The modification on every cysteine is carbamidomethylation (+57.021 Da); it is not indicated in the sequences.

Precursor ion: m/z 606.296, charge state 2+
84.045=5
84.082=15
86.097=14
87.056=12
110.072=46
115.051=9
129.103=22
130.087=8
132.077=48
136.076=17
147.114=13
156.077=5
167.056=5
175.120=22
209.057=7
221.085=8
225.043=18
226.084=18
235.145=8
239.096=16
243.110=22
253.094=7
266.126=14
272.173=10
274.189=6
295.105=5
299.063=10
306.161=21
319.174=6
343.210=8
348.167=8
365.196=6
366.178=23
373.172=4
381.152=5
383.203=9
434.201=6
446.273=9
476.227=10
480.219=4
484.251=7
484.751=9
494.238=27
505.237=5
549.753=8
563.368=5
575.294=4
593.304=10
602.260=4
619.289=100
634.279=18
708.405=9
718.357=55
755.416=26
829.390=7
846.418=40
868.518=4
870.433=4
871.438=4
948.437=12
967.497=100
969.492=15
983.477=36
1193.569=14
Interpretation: LDHQVPSEMR
Posterior probability: 0.55
Other possibilities: LDHQVPAEM(ox)R (prob. 0.40)
More than one peptide fits the precursor and some of the fragments.
Neutral mass: 1210.577 Da
Peak assignments (best match):
m/z 175.12: y1
m/z 306.16: y2
m/z 619.29: y5
m/z 718.36: y6
m/z 846.42: y7
m/z 983.48: y8
m/z 549.75: y9²⁺
m/z 366.18: b3
m/z 494.24: b4
m/z 593.30: b5
m/z 602.26: y5-NH3
m/z 829.39: y7-NH3
m/z 348.17: b3-H2O
m/z 476.23: b4-H2O
m/z 575.29: b5-H2O
m/z 253.09: int(DH)
m/z 266.13: int(HQ)
m/z 365.20: int(HQV)
m/z 381.15: int(DHQ)
m/z 480.22: int(DHQV)
m/z 84.05: immonium E-H2O
m/z 86.10: immonium L/I
m/z 110.07: immonium H

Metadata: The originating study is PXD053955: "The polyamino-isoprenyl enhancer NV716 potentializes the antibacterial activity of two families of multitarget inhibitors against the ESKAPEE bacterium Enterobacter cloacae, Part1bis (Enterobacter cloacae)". Species sampled: Enterobacter cloacae. Recorded for this sample: strain: ATCC 23355; material: cell lysate; extract: streptavidin enrichment of click-labelled proteins. Proteolytic enzyme: trypsin. Analysis was carried out on Q Exactive Plus. Fragments with a clear isotope pattern were recalculated as singly charged ions.